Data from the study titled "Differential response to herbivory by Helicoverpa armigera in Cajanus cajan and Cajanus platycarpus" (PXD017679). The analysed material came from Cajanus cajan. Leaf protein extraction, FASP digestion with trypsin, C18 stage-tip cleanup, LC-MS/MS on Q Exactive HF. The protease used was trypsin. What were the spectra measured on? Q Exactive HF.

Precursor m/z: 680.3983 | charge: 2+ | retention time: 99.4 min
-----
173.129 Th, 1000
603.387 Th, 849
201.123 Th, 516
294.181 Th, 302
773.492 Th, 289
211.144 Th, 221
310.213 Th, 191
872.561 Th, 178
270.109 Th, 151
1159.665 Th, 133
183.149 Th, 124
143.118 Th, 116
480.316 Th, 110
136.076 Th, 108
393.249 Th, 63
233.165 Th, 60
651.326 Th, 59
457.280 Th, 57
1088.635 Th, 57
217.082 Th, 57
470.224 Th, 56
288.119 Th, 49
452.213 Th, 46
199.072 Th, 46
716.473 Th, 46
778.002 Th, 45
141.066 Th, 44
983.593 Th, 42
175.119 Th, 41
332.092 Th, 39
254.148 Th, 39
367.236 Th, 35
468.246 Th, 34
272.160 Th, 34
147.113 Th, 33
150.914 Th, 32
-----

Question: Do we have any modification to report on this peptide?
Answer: Negative.

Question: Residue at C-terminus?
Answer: Lysine, symbol K.

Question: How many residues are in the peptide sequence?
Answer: A total of 13 residues.

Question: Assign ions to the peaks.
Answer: {"y1+ +K": 147.113, "y2+ +F": 294.181, "y3+ +V": 393.249, "y5+ +PL": 603.387, "y6+ +I": 716.473, "y7+ +G": 773.492, "y8+ +V": 872.561, "y10+ +SE": 1088.635, "y11+ +A": 1159.665, "b2+ +SI": 201.123, "b3+ +A": 272.160, "y9-H2O+": 983.593, "b3-H2O+": 254.148, "b5-H2O+": 470.224, "a2+": 173.129, "internal IP-CO": 183.149, "internal SE-H2O": 199.072, "internal IP": 211.144, "internal SE": 217.082, "internal ASE-H2O": 270.109, "internal ASE": 288.119, "internal PLV": 310.213, "internal VGIP": 367.236, "internal PLVF": 457.280}

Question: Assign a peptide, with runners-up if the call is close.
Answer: SIASEVGIPLVFK
Match confidence: 0.99